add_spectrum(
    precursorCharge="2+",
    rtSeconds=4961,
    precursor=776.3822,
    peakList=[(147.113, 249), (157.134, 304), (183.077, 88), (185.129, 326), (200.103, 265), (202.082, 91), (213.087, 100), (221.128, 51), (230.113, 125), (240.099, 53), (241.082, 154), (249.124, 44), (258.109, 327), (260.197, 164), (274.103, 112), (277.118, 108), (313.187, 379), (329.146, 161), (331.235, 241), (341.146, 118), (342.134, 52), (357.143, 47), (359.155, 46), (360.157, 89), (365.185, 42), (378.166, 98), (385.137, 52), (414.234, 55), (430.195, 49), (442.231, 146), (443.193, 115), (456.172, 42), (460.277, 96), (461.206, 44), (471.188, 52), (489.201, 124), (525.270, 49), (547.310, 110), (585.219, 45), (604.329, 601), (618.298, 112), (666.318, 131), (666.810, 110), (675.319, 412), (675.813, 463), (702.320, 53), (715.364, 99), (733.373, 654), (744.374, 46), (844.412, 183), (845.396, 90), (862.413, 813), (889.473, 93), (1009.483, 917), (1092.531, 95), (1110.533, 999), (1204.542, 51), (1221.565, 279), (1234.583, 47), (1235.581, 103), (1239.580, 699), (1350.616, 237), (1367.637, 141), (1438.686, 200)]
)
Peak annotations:
147.113 → y1
260.197 → y2
331.235 → y3
460.277 → y4
547.310 → y5
604.329 → y6
733.373 → y7
862.413 → y8
1009.483 → y9
1110.533 → y10
1239.580 → y11
1367.637 → y12
185.129 → b2
313.187 → b3
442.231 → b4
715.364 → y7-H2O
844.412 → y8-H2O
845.396 → y8-NH3
1092.531 → y10-H2O
1221.565 → y11-H2O
1350.616 → y12-NH3
675.319 → y12-H2O^2
675.813 → y12-NH3^2
525.270 → b5-H2O
157.134 → a2
414.234 → a4
200.103 → AQ internal
221.128 → TF-CO internal
230.113 → QE-CO internal
240.099 → QE-H2O internal
249.124 → TF internal
258.109 → QE internal
274.103 → EGS internal
277.118 → FE internal
329.146 → AQE internal
341.146 → QET-H2O internal
359.155 → QET internal
360.157 → ETF-H2O internal
378.166 → ETF internal
430.195 → AQET internal
Proposed sequence: IAQETFEEGSEALK, 0.99
Modifications: none | Molecular formula: C67H106N16O26 | Calculated mass: 1550.7464 Da | Precursor mass error: +2.2 ppm | Matched intensity: 84% | Backbone bonds with an ion: 12 of 13 | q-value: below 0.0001

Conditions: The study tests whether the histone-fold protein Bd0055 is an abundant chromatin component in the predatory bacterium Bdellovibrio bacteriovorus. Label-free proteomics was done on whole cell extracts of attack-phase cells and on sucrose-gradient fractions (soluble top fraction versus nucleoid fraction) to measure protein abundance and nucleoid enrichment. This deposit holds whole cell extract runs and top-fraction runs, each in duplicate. Experimental condition: organism: Bdellovibrio bacteriovorus; material: cells; extract: whole cell extract; method: Q Exactive, HCD, 120 min gradient. Peptides were produced with trypsin as the protease. Tandem mass spectra were obtained by HCD.